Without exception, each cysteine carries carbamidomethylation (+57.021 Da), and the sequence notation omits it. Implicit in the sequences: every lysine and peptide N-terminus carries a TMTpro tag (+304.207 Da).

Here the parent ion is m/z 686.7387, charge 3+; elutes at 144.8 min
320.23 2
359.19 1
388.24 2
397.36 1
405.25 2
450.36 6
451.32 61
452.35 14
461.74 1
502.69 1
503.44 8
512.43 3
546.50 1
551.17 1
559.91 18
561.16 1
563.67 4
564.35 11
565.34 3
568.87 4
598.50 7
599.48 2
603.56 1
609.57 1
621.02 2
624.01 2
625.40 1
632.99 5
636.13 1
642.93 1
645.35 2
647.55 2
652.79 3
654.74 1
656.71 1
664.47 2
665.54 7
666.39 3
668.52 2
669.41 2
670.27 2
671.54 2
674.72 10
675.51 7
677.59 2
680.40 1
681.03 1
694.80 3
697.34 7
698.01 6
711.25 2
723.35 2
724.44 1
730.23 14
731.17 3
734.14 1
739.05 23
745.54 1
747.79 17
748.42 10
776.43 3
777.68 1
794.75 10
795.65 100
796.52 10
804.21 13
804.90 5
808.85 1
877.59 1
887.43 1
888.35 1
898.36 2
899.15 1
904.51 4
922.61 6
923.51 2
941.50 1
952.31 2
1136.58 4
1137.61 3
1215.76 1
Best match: LASFAQTLQETLK
Match confidence: near certain
Formula: C81[13C]14H158N18[15N]4O27; Error: -3.6 ppm; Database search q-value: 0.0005; Observed mass: 2057.194 Da
Annotated peaks: 451.32 is y(1) | 452.35 is y(1) 13C | 503.44 is b(7)-18^2 | 512.43 is b(7)^2 | 559.91 is b(8)-18^2 or y(7)-18^2 | 564.35 is y(2) | 565.34 is y(2) 13C | 665.54 is y(3) | 666.39 is y(3) 13C | 697.34 is b(10)^2 | 739.05 is b(11)-18^2 | 747.79 is b(11)^2 | 794.75 is y(4) or b(5) | 795.65 is b(12)-18^2 | 804.21 is b(12)^2

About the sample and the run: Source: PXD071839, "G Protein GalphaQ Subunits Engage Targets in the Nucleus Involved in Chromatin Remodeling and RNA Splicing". Species: Homo sapiens. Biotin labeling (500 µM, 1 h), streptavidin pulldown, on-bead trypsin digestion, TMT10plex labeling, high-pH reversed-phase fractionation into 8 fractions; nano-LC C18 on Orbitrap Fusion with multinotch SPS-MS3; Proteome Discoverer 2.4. Experimental condition: strain: HEK293A; material: cells; extract: streptavidin pulldown of biotinylated proteins; multiplexed conditions: Galphaq(Q209L)-TurboID, Galphaq(wild type)-TurboID, TurboID-CaaX control. Proteolytic enzyme: trypsin. The peptide ions were fragmented by CID; the mass spectrometer was Orbitrap Fusion. MS2 resolution: low (0.5 m/z tolerance).